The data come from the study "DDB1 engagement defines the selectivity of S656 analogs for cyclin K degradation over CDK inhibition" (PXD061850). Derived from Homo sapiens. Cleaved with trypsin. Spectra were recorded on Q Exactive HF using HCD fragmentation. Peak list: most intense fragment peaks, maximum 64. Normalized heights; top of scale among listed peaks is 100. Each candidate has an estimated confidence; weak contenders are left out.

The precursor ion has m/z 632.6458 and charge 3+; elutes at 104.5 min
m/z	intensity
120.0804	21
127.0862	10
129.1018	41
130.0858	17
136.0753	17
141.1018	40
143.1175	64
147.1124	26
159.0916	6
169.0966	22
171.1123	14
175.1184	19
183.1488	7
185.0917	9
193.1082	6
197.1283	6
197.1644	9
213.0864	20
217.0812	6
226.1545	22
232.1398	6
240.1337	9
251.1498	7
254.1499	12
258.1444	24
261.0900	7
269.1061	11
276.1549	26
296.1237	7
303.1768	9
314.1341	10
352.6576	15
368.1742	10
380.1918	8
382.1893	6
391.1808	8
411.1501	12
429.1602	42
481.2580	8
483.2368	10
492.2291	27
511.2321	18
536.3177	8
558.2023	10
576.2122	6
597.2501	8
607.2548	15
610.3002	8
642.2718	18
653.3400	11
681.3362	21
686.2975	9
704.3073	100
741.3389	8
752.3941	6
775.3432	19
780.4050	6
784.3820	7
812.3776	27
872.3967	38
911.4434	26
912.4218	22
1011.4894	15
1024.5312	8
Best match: GLMELHMVLPAPDTDEK (99%)
Modified residues: none | Molecular formula: C82H134N20O27S2 | Theoretical neutral mass: 1894.9169 Da | Precursor error: -0.7 ppm | Explained intensity: 74% | Cleavages seen: 12 of 16 | Source protein: Stalled ribosome sensor GCN1 (GCN1, Q92616) | Position in protein: 1105-1121 | Protein's organism: Homo sapiens | Neutral mass: 1894.916 Da
Explained peaks:
129.1018  y1-H2O
130.0858  y1-NH3
141.1018  internal PA-CO
143.1175  a2
147.1124  y1
169.0966  internal PA
171.1123  b2
185.0917  internal PD-CO
213.0864  internal PD
217.0812  internal DT
251.1498  internal LH
258.1444  y2-H2O
261.0900  internal ME
269.1061  internal HM
276.1549  y2
296.1237  internal PDT-H2O
314.1341  internal PDT
352.6576  y6++
368.1742  internal HMV
380.1918  internal ELH
382.1893  internal LHM
391.1808  y3
429.1602  internal PDTD
481.2580  internal LHMV
492.2291  y4
511.2321  internal MELH
558.2023  internal PDTDE
597.2501  internal PAPDTD
607.2548  y5
653.3400  a6
681.3362  b6
686.2975  y6-H2O
704.3073  y6
775.3432  y7
784.3820  a7
812.3776  b7
872.3967  y8
911.4434  b8
1024.5312  b9